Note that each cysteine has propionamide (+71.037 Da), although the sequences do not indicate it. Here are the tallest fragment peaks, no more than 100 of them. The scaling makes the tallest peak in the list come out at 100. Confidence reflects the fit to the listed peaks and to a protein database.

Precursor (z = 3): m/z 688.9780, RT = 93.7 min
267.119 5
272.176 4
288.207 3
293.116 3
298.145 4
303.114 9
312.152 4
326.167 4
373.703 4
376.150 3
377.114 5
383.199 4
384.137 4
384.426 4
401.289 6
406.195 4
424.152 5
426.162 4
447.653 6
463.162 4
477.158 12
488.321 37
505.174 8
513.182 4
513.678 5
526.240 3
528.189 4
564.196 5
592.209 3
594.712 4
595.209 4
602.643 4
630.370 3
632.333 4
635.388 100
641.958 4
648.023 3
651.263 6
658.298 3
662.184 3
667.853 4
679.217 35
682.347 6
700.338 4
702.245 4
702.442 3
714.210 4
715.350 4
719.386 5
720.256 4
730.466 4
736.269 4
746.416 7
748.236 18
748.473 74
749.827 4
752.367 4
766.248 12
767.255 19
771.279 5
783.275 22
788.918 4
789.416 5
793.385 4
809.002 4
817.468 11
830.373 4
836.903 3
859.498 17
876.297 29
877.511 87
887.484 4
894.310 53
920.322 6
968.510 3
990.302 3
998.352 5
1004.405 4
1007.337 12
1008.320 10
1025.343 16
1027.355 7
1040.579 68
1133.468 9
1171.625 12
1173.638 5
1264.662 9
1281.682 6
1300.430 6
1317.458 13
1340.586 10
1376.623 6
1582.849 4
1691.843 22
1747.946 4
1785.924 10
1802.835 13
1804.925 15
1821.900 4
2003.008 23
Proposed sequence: CQCSDSQMYEIFSIIR (prob. 0.99)
Modified residues: only the fixed ones
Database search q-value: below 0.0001
Protein match: Dihydropyrimidinase-related protein 4 (DPYSL4, O14531)
Species: Homo sapiens
Observed mass: 2063.912 Da
Stretches of unproven order: C1-Q2, I15-R16
Peak labels: 288.207: y2, 401.289: y3, 488.321: y4, 635.388: y5, 748.473: y6, 877.511: y7, 1040.579: y8, 1171.625: y9, 303.114: b2, 477.158: b3, 564.196: b4, 679.217: b5, 766.248: b6, 894.310: b7, 1025.343: b8, 1317.458: b10, 730.466: y6-H2O, 859.498: y7-H2O, 1281.682: y10-H2O, 662.184: b5-NH3, 748.236: b6-H2O, 876.297: b7-H2O, 1007.337: b8-H2O, 1008.320: b8-NH3, 1300.430: b10-NH3, 293.116: internal YE, 377.114: internal CSD, 406.195: internal YEI, 424.152: internal MYE, 505.174: internal QCSD

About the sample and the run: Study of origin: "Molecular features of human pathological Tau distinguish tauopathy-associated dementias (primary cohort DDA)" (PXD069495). Organism(s): Homo sapiens. Sample conditions: material: cerebral cortex; clinical group: chronic traumatic encephalopathy; extract: sarkosyl-insoluble fraction. Proteins were cut into peptides with trypsin. Run on timsTOF Pro.